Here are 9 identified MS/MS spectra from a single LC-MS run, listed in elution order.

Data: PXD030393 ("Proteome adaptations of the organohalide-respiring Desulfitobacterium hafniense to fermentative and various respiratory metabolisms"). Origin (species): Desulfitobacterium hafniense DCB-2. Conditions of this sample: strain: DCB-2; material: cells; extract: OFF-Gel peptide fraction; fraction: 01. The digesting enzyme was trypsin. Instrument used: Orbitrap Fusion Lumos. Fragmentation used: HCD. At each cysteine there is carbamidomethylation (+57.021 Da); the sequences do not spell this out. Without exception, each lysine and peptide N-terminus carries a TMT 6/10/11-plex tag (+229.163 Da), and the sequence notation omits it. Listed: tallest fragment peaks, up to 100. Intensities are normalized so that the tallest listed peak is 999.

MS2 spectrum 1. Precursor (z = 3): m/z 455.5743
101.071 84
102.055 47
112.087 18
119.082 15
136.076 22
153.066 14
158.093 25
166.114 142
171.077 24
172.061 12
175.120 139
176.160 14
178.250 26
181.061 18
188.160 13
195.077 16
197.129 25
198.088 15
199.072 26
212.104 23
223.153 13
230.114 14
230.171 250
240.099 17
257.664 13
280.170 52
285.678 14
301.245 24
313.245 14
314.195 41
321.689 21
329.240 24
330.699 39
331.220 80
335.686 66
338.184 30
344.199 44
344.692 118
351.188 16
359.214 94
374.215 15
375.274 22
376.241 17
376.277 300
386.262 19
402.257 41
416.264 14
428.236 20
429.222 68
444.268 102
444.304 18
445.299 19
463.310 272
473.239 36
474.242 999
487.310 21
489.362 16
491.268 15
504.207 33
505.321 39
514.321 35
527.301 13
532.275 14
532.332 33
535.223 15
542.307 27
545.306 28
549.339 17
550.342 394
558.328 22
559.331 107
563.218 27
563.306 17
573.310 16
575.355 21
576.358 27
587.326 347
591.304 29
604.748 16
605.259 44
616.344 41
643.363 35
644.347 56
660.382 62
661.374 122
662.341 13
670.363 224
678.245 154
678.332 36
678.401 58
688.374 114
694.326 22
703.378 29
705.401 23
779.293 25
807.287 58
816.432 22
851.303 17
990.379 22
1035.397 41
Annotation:
* 175.120 = y_1
* 416.264 = y_3
* 545.306 = y_4
* 616.344 = y_5
* 703.378 = y_6
* 329.240 = b_1
* 444.268 = b_2
* 591.304 = b_3
* 662.341 = b_4
* 158.093 = y_1-NH3
* 527.301 = y_4-H2O
* 301.245 = a_1
* 563.306 = a_3
* 101.071 = Q immonium
* 102.055 = E immonium
* 112.087 = R-NH3 immonium
* 230.171 = whole tag
Sequences that fit:
1) VDM(ox)ASAEQIR, good, 90%
Elemental formula: C53[13C]4H98N15[15N]O20S
Precursor error: +3.1 ppm
Species: Desulfitobacterium hafniense
Observed mass: 1363.701 Da

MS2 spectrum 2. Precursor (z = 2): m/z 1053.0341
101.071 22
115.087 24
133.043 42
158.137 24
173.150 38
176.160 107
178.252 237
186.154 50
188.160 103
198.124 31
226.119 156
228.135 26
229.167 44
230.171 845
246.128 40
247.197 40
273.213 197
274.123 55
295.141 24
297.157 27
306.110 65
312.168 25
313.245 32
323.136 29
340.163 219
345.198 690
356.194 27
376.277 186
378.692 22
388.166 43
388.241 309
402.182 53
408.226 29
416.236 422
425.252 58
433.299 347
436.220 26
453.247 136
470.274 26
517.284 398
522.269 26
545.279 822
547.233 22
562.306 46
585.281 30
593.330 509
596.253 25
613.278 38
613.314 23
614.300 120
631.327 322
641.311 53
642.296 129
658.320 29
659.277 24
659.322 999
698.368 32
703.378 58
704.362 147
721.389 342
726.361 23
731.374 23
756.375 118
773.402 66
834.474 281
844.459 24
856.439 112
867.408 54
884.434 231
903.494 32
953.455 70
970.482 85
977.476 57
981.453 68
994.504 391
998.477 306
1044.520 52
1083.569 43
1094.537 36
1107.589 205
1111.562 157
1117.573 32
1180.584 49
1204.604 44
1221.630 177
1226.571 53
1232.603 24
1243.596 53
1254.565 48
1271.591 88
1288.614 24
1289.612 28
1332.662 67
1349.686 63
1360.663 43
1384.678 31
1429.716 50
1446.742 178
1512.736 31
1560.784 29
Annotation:
* 376.277 = y_1
* 433.299 = y_2
* 593.330 = y_3
* 721.389 = y_4
* 834.474 = y_5
* 994.504 = y_6
* 1107.589 = y_7
* 1221.630 = y_8
* 1349.686 = y_9
* 1446.742 = y_10
* 1560.784 = y_11
* 345.198 = b_1
* 416.236 = b_2
* 545.279 = b_3
* 659.322 = b_4
* 756.375 = b_5
* 884.434 = b_6
* 998.477 = b_7
* 1111.562 = b_8
* 1271.591 = b_9
* 1384.678 = b_10
* 1512.736 = b_11
* 703.378 = y_4-H2O
* 704.362 = y_4-NH3
* 977.476 = y_6-NH3
* 1204.604 = y_8-NH3
* 1332.662 = y_9-NH3
* 1429.716 = y_10-NH3
* 641.311 = b_4-H2O
* 642.296 = b_4-NH3
* 867.408 = b_6-NH3
* 981.453 = b_7-NH3
* 1094.537 = b_8-NH3
* 1254.565 = b_9-NH3
* 388.241 = a_2
* 517.284 = a_3
* 631.327 = a_4
* 856.439 = a_6
* 970.482 = a_7
* 1083.569 = a_8
* 1243.596 = a_9
* 1044.520 = prec-NH3²⁺
* 198.124 = internal-PQ-CO
* 226.119 = internal-PQ
* 228.135 = internal-NL
* 246.128 = internal-LC-CO
* 274.123 = internal-LC
* 340.163 = internal-NPQ
* 356.194 = internal-QNL
* 388.166 = internal-NLC
* 402.182 = internal-CLQ
* 453.247 = internal-PQNL
* 613.278 = internal-PQNLC
* 726.361 = internal-PQNLCL
* 101.071 = Q immonium
* 133.043 = C(cam) immonium
* 230.171 = whole tag
Sequences that fit:
1) DAENPQNLCLQCGK, firm, 99%
Elemental formula: C81[13C]8H147N23[15N]2O29S2
Precursor error: +4.2 ppm
Species: Desulfitobacterium hafniense
Observed mass: 2104.054 Da

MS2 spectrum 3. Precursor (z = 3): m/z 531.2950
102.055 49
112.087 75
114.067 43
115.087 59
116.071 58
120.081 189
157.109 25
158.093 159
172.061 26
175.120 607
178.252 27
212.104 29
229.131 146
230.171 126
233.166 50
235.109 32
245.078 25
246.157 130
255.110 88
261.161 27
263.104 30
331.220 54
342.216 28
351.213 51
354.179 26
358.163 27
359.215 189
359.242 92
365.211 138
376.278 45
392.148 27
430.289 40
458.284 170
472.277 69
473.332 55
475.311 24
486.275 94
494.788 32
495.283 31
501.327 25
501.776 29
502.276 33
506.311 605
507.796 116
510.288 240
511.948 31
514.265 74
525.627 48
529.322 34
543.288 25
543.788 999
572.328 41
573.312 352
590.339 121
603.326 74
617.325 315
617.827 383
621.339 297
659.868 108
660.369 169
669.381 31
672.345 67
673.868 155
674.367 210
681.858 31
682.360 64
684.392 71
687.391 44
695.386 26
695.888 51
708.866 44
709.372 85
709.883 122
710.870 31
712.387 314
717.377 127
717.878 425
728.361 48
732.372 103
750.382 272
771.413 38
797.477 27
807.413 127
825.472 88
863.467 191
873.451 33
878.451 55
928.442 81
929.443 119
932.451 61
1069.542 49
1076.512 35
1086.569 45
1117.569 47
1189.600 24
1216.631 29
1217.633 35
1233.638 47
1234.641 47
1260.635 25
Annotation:
* 175.120 = y_1
* 246.157 = y_2
* 359.242 = y_3
* 506.311 = y_4
* 621.339 = y_5
* 750.382 = y_6
* 863.467 = y_7
* 510.288 = y_8²⁺
* 359.215 = b_1
* 458.284 = b_2
* 573.312 = b_3
* 365.211 = b_4²⁺
* 486.275 = b_6²⁺
* 1086.569 = b_7
* 543.788 = b_7²⁺
* 1233.638 = b_8
* 617.325 = b_8²⁺
* 673.868 = b_9²⁺
* 157.109 = y_1-H2O
* 158.093 = y_1-NH3
* 229.131 = y_2-NH3
* 342.216 = y_3-NH3
* 603.326 = y_5-H2O
* 732.372 = y_6-H2O
* 501.776 = y_8-NH3²⁺
* 1117.569 = y_9-NH3
* 1216.631 = y_10-NH3
* 712.387 = b_4-NH3
* 825.472 = b_5-NH3
* 1069.542 = b_7-NH3
* 331.220 = a_1
* 430.289 = a_2
* 233.166 = internal-FI-CO
* 235.109 = internal-DF-CO
* 245.078 = internal-ED
* 261.161 = internal-FI
* 263.104 = internal-DF
* 358.163 = internal-LED
* 392.148 = internal-EDF
* 514.265 = internal-DRLE
* 102.055 = E immonium
* 112.087 = R-NH3 immonium
* 120.081 = F immonium
* 230.171 = whole tag
* 502.276 = y_8-NH3²⁺ iso1
* 617.827 = b_8²⁺ iso1
* 674.367 = b_9²⁺ iso1
* 1217.633 = y_10-NH3 iso1
* 1234.641 = b_8 iso1
Sequences that fit:
1) EVDRLEDFIAR, firm, 99%
Elemental formula: C67[13C]4H115N18[15N]O22
Precursor error: +4.0 ppm
Species: Desulfitobacterium hafniense
Observed mass: 1590.863 Da

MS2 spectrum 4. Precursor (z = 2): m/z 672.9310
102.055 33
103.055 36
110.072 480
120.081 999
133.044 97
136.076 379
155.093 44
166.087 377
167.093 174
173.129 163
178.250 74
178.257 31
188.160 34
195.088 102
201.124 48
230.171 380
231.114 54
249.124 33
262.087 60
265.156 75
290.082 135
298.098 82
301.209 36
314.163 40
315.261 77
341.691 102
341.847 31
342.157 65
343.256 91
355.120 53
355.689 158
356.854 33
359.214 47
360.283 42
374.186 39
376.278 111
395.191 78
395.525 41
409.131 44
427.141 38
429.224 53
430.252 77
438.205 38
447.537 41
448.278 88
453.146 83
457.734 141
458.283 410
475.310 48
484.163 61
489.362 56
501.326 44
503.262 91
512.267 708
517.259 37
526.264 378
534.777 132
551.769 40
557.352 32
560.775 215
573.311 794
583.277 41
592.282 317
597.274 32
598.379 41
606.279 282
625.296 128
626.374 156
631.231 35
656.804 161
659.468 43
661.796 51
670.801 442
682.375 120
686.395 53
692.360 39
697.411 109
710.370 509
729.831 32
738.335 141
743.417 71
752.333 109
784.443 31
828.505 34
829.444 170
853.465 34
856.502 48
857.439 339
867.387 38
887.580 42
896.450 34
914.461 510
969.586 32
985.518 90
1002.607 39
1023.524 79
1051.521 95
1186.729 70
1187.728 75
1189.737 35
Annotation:
* 376.278 = y_1
* 489.362 = y_2
* 659.468 = y_4
* 887.580 = y_6
* 1002.607 = y_7
* 343.256 = b_1
* 458.283 = b_2
* 557.352 = b_3
* 686.395 = b_4
* 743.417 = b_5
* 856.502 = b_6
* 969.586 = b_7
* 315.261 = a_1
* 828.505 = a_6
* 102.055 = E immonium
* 230.171 = whole tag
Sequences that fit:
1) LDVEGILK, good, 90%
Elemental formula: C56[13C]8H111N11[15N]2O17
Precursor error: +3.3 ppm
Species: Desulfitobacterium hafniense
Observed mass: 1343.847 Da

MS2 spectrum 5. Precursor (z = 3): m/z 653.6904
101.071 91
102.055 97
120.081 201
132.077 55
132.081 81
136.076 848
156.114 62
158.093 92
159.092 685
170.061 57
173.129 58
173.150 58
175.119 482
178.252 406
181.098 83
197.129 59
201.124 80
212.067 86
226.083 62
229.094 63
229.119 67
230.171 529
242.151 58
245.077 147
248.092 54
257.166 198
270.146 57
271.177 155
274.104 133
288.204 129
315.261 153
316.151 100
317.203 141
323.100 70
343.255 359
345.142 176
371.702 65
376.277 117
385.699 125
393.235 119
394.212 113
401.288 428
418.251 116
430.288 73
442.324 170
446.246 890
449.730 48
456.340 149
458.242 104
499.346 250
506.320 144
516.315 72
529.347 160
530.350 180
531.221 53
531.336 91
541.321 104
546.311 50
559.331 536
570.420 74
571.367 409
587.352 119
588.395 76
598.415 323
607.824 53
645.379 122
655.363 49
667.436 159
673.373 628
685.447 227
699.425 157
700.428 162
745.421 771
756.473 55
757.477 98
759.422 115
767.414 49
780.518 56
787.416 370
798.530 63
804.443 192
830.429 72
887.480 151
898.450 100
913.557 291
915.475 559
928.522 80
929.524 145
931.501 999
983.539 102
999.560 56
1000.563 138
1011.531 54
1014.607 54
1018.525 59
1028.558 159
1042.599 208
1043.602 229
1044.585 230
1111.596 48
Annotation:
* 175.119 = y_1
* 288.204 = y_2
* 401.288 = y_3
* 516.315 = y_4
* 587.352 = y_5
* 745.421 = y_7
* 931.501 = y_8
* 1044.585 = y_9
* 317.203 = b_1
* 446.246 = b_2
* 559.331 = b_3
* 673.373 = b_4
* 787.416 = b_5
* 915.475 = b_6
* 1028.558 = b_7
* 158.093 = y_1-NH3
* 271.177 = y_2-NH3
* 541.321 = b_3-H2O
* 655.363 = b_4-H2O
* 898.450 = b_6-NH3
* 1011.531 = b_7-NH3
* 418.251 = a_2
* 531.336 = a_3
* 645.379 = a_4
* 759.422 = a_5
* 887.480 = a_6
* 1000.563 = a_7
* 201.124 = internal-DI-CO
* 229.094 = internal-NN
* 229.119 = internal-DI
* 242.151 = internal-QL
* 274.104 = internal-SAD
* 345.142 = internal-ASAD
* 458.242 = internal-LWAS
* 101.071 = Q immonium
* 102.055 = E immonium
* 159.092 = W immonium
* 230.171 = whole tag
Sequences that fit:
1) SELNNQLWASADILR, firm, 99%
Elemental formula: C83[13C]4H140N23[15N]O27
Precursor error: +3.5 ppm
Species: Desulfitobacterium hafniense
Observed mass: 1958.049 Da

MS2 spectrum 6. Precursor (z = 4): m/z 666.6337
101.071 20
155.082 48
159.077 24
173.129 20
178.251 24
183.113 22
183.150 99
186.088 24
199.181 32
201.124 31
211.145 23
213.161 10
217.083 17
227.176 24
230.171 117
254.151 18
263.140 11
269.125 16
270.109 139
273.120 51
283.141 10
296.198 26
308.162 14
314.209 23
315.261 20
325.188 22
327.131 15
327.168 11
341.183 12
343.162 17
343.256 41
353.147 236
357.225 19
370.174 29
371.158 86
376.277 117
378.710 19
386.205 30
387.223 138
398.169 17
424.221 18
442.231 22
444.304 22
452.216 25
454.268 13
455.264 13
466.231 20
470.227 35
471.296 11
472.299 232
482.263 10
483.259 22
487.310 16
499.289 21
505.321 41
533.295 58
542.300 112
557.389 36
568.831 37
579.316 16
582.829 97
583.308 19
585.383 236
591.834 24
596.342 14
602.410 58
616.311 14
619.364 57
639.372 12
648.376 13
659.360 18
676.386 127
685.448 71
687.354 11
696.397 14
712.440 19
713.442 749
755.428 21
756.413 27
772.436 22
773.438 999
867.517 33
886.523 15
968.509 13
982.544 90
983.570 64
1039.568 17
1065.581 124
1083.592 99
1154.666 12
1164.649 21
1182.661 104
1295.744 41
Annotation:
* 376.277 = y_1
* 505.321 = y_2
* 619.364 = y_3
* 676.386 = y_4
* 773.438 = y_5
* 387.223 = y_5²⁺
* 886.523 = y_6
* 983.570 = y_7
* 343.256 = b_1
* 472.299 = b_2
* 585.383 = b_3
* 713.442 = b_4
* 867.517 = b_6
* 982.544 = b_7
* 1083.592 = b_8
* 1182.661 = b_9
* 1295.744 = b_10
* 487.310 = y_2-H2O
* 659.360 = y_4-NH3
* 755.428 = y_5-H2O
* 756.413 = y_5-NH3
* 378.710 = y_5-NH3²⁺
* 1065.581 = b_8-H2O
* 1164.649 = b_9-H2O
* 315.261 = a_1
* 444.304 = a_2
* 557.389 = a_3
* 685.448 = a_4
* 1154.666 = a_9
* 155.082 = internal-PG
* 159.077 = internal-SA
* 173.129 = internal-TV-CO
* 183.113 = internal-TV-H2O
* 183.150 = internal-PI-CO
* 186.088 = internal-AN
* 199.181 = internal-II-CO
* 201.124 = internal-TV
* 211.145 = internal-PI
* 213.161 = internal-VI
* 217.083 = internal-DT
* 227.176 = internal-II
* 269.125 = internal-PGN
* 270.109 = internal-PGD
* 273.120 = internal-SAN
* 283.141 = internal-QPG
* 296.198 = internal-TVI-H2O
* 314.209 = internal-TVI
* 325.188 = internal-NPI
* 370.174 = internal-SANP
* 371.158 = internal-PGDT
* 386.205 = internal-ISAN
* 398.169 = internal-QPGD
* 470.227 = internal-PGDTV
* 583.308 = internal-PGDTVI
* 101.071 = Q immonium
* 230.171 = whole tag
Sequences that fit:
1) IEIQPGDTVIISANPIPGNEK, firm, 99%
Elemental formula: C113[13C]8H201N27[15N]2O37
Precursor error: +4.1 ppm
Species: Desulfitobacterium hafniense
Observed mass: 2662.506 Da

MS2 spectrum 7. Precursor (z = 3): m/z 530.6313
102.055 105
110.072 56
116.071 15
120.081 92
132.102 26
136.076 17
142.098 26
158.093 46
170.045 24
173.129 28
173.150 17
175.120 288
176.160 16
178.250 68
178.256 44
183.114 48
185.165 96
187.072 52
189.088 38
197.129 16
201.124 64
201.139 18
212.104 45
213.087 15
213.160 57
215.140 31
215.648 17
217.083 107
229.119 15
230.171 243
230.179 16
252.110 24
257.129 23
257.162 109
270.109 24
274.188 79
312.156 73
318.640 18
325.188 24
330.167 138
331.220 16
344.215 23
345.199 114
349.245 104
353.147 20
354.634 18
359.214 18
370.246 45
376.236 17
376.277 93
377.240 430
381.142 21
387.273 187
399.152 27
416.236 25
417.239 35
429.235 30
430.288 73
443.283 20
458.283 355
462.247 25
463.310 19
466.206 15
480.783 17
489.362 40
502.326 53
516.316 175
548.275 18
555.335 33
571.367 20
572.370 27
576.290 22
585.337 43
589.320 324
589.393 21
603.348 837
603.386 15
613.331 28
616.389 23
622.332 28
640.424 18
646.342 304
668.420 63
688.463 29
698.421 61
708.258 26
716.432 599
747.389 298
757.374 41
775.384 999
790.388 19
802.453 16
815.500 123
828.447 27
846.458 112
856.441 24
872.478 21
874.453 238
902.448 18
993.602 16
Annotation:
* 175.120 = y_1
* 274.188 = y_2
* 387.273 = y_3
* 516.316 = y_4
* 603.348 = y_5
* 716.432 = y_6
* 815.500 = y_7
* 377.240 = b_1
* 589.320 = b_3
* 646.342 = b_4
* 775.384 = b_5
* 874.453 = b_6
* 158.093 = y_1-NH3
* 257.162 = y_2-NH3
* 370.246 = y_3-NH3
* 585.337 = y_5-H2O
* 698.421 = y_6-H2O
* 757.374 = b_5-H2O
* 856.441 = b_6-H2O
* 349.245 = a_1
* 747.389 = a_5
* 846.458 = a_6
* 173.129 = internal-LS-CO
* 183.114 = internal-LS-H2O
* 185.165 = internal-VL-CO
* 187.072 = internal-GE
* 189.088 = internal-SE-CO
* 201.124 = internal-LS
* 213.087 = internal-PD
* 213.160 = internal-VL
* 217.083 = internal-SE
* 229.119 = internal-EV
* 270.109 = internal-PDG
* 312.156 = internal-LSE-H2O
* 330.167 = internal-LSE
* 399.152 = internal-PDGE
* 429.235 = internal-EVLS
* 102.055 = E immonium
* 120.081 = F immonium
* 230.171 = whole tag
Sequences that fit:
1) FPDGEVLSEIVR, firm, 99%
Elemental formula: C69[13C]4H117N16[15N]O22
Precursor error: +3.6 ppm
Species: Desulfitobacterium hafniense
Observed mass: 1588.872 Da

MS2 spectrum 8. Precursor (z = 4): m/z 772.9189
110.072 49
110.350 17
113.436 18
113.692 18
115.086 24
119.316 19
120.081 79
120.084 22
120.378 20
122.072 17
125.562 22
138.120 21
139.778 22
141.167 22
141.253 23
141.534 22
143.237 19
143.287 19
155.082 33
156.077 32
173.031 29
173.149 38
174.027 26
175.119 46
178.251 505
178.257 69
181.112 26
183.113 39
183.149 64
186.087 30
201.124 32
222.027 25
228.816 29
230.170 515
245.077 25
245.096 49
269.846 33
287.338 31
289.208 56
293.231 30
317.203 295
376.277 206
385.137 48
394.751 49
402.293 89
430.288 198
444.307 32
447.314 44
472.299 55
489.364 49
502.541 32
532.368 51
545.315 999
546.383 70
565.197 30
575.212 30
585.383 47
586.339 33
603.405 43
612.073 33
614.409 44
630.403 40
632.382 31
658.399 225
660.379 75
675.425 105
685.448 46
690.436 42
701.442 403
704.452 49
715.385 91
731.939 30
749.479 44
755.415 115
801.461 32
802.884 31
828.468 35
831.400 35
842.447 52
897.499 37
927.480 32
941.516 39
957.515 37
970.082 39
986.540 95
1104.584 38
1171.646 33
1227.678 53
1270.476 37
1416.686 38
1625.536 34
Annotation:
* 376.277 = y_1
* 532.368 = y_3
* 603.405 = y_4
* 704.452 = y_5
* 586.339 = b_4
* 715.385 = b_5
* 828.468 = b_6
* 986.540 = b_8
* 1227.678 = b_11
* 897.499 = b_7-H2O
* 230.170 = whole tag
Sequences that fit:
1) LGGEELSALAGIPM(ox)AVQDNICTAGVK, good, 90%
Elemental formula: C127[13C]8H228N32[15N]2O43S2
Precursor error: +3.7 ppm
Species: Desulfitobacterium hafniense
Observed mass: 3087.646 Da

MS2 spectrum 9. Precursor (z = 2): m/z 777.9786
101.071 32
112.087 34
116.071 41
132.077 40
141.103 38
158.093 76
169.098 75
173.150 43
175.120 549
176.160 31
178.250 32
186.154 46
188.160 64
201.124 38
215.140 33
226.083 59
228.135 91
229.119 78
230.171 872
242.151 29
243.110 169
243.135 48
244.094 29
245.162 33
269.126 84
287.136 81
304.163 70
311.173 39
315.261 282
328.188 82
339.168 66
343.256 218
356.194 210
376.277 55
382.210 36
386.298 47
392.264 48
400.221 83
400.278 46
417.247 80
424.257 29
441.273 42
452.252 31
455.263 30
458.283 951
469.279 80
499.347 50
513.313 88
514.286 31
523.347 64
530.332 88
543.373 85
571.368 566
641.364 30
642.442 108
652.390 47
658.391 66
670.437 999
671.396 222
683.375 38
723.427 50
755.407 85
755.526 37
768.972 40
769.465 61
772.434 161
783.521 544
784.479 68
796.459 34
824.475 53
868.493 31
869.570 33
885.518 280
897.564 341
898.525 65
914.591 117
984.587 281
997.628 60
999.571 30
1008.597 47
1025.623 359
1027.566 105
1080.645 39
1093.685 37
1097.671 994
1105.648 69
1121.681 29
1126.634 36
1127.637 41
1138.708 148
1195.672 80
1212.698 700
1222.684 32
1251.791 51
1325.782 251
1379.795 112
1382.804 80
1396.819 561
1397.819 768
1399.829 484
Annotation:
* 175.120 = y_1
* 304.163 = y_2
* 417.247 = y_3
* 530.332 = y_4
* 658.391 = y_5
* 772.434 = y_6
* 885.518 = y_7
* 984.587 = y_8
* 1097.671 = y_9
* 1212.698 = y_10
* 343.256 = b_1
* 458.283 = b_2
* 571.368 = b_3
* 670.437 = b_4
* 783.521 = b_5
* 897.564 = b_6
* 1025.623 = b_7
* 1138.708 = b_8
* 1251.791 = b_9
* 158.093 = y_1-NH3
* 287.136 = y_2-NH3
* 400.221 = y_3-NH3
* 641.364 = y_5-NH3
* 755.407 = y_6-NH3
* 868.493 = y_7-NH3
* 1080.645 = y_9-NH3
* 1195.672 = y_10-NH3
* 1008.597 = b_7-NH3
* 1121.681 = b_8-NH3
* 315.261 = a_1
* 543.373 = a_3
* 642.442 = a_4
* 755.526 = a_5
* 869.570 = a_6
* 997.628 = a_7
* 768.972 = prec-H2O²⁺
* 769.465 = prec-NH3²⁺
* 201.124 = internal-DL-CO
* 215.140 = internal-LE-CO
* 228.135 = internal-IN
* 229.119 = internal-DL
* 242.151 = internal-QL
* 243.110 = internal-NQ
* 243.135 = internal-LE
* 328.188 = internal-DLV
* 356.194 = internal-INQ
* 441.273 = internal-DLVI
* 455.263 = internal-VINQ
* 469.279 = internal-INQL
* 101.071 = Q immonium
* 112.087 = R-NH3 immonium
* 230.171 = whole tag
Sequences that fit:
1) IDLVINQLLER, firm, 99%
Elemental formula: C67[13C]4H124N17[15N]O20
Precursor error: +5.3 ppm
Species: Desulfitobacterium hafniense
Observed mass: 1553.943 Da